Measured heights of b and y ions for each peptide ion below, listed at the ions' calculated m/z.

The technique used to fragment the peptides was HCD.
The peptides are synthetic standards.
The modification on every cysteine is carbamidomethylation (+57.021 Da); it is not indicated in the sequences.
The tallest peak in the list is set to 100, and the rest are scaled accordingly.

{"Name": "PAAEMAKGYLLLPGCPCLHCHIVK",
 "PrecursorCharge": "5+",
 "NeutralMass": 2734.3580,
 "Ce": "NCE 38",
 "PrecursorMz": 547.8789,
 "mz_values": [147.113,169.097,240.134,246.181,359.265,369.177,378.689,397.211,460.221,493.234,496.324,500.217,516.763,533.768,571.254,582.294,656.355,662.310,690.820,699.349,739.347,756.371,793.414,906.498,919.434,1032.518,1066.528,1145.602,1163.581],
 "intensity_values": [74.5,100.0,64.8,65.0,16.0,84.2,10.2,8.5,25.4,53.9,20.8,44.1,19.8,12.3,71.2,86.7,48.4,27.0,30.6,22.9,95.3,14.2,43.2,22.9,38.9,45.5,7.7,9.6,54.8],
 "ann": ["y1","b2","b3","y2","y3","b4","b8(2+)","y6(2+)","b9(2+)","y12(3+)","y4","b5","b10(2+)","y8(2+)","b6","y9(2+)","y5","y10(2+)","y11(2+)","b7","y12(2+)","b8","y6","y7","b9","b10","y8","b11","y9"]}

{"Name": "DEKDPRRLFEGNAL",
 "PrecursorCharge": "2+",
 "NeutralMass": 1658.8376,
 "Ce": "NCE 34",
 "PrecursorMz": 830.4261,
 "mz_values": [132.102,203.139,245.077,373.172,488.199,579.307,586.830,643.828,644.344,708.391,729.360,764.879,772.913,919.500,1172.653],
 "intensity_values": [0.7,1.5,0.3,0.8,3.6,0.6,100.0,3.1,2.0,3.4,1.3,1.2,10.7,0.9,2.3],
 "ann": ["y1","y2","b2","b3","b4","b9(2+)","y10(2+)","b10(2+)","y11(2+)","y12(2+)","b12(2+)","b13(2+)","y13(2+)","y8","y10"]}

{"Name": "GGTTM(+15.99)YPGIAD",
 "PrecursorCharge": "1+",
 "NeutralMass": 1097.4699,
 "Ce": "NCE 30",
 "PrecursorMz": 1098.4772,
 "mz_values": [205.082,464.181,472.240,627.244,635.304,781.319,894.403],
 "intensity_values": [4.0,4.8,100.0,7.3,20.8,4.0,8.0],
 "ann": ["y2","b5","y5","b6","y6","b8","b9"]}